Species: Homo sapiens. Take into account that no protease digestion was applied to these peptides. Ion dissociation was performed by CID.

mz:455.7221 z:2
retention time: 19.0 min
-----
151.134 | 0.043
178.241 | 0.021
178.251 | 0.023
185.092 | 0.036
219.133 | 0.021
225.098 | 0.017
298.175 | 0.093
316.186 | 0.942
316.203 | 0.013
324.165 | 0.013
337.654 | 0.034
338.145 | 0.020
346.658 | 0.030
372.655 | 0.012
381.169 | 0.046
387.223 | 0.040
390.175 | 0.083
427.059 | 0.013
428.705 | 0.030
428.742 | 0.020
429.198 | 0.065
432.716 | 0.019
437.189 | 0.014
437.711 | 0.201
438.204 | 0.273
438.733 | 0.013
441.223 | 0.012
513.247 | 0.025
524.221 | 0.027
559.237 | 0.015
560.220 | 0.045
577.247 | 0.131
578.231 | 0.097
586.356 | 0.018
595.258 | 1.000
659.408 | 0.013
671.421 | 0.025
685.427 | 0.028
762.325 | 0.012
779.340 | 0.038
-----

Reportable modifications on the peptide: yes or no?
No, there is none to report.

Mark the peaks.
219.133 y2 +SL, 316.186 y3 +P, 387.223 y4 +A, 437.189 b4, 524.221 b5 +S, 595.258 b6 +A, 346.658 b7^2 +P, 779.340 b8 +S, 390.175 b8^2, 298.175 y3-H2O, 577.247 b6-H2O, 578.231 b6-NH3, 337.654 b7-H2O^2, 338.145 b7-NH3^2, 381.169 b8-H2O^2, 185.092 int PS

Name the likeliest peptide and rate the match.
{"QHGNSAPSL": "99%"}

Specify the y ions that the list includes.
y2, y3 and y4.

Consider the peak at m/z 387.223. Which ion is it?
m/z 387.223 is labelled y4, which refers to the last 4 residues (APSL), charge 1+.

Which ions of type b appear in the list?
b4, b5, b6, b7 and b8.

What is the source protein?
Synergin gamma (SYNRG, Q9UMZ2), residues 490 to 498.